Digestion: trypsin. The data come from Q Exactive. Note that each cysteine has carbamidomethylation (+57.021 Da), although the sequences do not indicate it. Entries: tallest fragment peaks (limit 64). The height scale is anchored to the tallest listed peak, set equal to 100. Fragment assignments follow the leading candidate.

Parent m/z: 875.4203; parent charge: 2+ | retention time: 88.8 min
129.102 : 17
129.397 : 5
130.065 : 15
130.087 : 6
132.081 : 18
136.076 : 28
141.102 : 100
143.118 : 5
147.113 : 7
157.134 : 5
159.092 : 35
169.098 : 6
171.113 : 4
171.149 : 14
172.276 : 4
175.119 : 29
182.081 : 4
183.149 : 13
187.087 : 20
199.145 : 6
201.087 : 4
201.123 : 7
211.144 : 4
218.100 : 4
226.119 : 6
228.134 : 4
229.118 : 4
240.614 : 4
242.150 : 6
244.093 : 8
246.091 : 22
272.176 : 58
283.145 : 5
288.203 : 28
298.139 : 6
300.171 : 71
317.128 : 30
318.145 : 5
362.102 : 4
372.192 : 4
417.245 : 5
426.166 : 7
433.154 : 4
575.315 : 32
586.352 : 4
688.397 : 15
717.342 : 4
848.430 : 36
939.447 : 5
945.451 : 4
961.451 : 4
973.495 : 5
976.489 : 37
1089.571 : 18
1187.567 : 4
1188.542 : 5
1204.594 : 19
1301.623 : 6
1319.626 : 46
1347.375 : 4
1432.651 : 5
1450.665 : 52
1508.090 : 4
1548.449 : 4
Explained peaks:
mz,ion
143.118,internal IG-CO
159.092,imm W
171.113,internal IG
175.119,y1
201.123,internal DL-CO
229.118,internal DL
242.150,internal LQ
272.176,a2
288.203,y2
300.171,b2
362.102,internal MDD
417.245,y3
433.154,internal WMD
575.315,y5
688.397,y6
848.430,y7
976.489,y8
1089.571,y9
1187.567,y10-NH3
1204.594,y10
1301.623,y11-H2O
1319.626,y11
1432.651,y12-H2O
1450.665,y12
ID: IWMDDLQCIGTEIR
Match probability: 99%
Monoisotopic mass: 1748.8226 Da; Precursor error: +2.0 ppm; Intensity explained: 56%; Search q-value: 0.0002; Order not fixed by the main ion series: I1-W2, G10-T11